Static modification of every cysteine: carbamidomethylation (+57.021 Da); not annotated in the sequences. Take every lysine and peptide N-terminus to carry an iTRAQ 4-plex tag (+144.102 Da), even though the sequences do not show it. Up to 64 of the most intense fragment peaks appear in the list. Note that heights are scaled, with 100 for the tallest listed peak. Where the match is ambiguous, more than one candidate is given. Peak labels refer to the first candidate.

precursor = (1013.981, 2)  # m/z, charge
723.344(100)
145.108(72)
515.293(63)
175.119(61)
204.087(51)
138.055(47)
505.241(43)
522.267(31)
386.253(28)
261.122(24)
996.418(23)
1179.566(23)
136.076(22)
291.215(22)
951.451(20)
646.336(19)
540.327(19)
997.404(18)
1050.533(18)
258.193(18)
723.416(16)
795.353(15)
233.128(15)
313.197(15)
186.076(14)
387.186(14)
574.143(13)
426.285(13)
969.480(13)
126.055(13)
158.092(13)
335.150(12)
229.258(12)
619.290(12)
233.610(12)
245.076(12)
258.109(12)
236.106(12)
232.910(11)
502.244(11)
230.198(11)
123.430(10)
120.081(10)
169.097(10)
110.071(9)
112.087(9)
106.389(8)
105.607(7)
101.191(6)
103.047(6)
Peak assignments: {"y(6)+": 723.34, "whole tag": 145.11, "b(3)+": 515.29, "y(1)+": 175.12, "y(4)-NH3+": 505.24, "y(4)+": 522.27, "b(2)+": 386.25, "internal-PY": 261.12, "y(10)+": 1179.57, "imm. Y": 136.08, "y(8)+": 951.45, "b(4)+": 646.34, "y(9)+": 1050.53, "b(1)+": 258.19, "internal-PY-CO": 233.13, "y(1)-NH3+": 158.09, "y(5)-NH3+": 619.29, "internal-DE": 245.08, "internal-QE": 258.11, "a(1)+": 230.20, "imm. R-NH3": 112.09}
Possible identities: {"IQEMSDEVLDSNPYSR": 0.99}
Modified residues: only the fixed ones; Formula: C82[13C]3H135N22[15N]O32S; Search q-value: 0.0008; Source protein: Ubiquitin-like modifier-activating enzyme 5 (Uba5, Q8VE47); Taxon: Mus musculus; Measured neutral mass: 2025.947 Da; Order not shown by the fragments: S5-D6, L9-D10, S11-N12, P13-S15

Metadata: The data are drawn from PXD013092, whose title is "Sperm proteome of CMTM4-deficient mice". The sample under study is from Mus musculus. Sample details: material: sperm; itraq mix: Cmtm4 knockout and wild type. Protein digestion was performed with trypsin. Instrument = Q Exactive.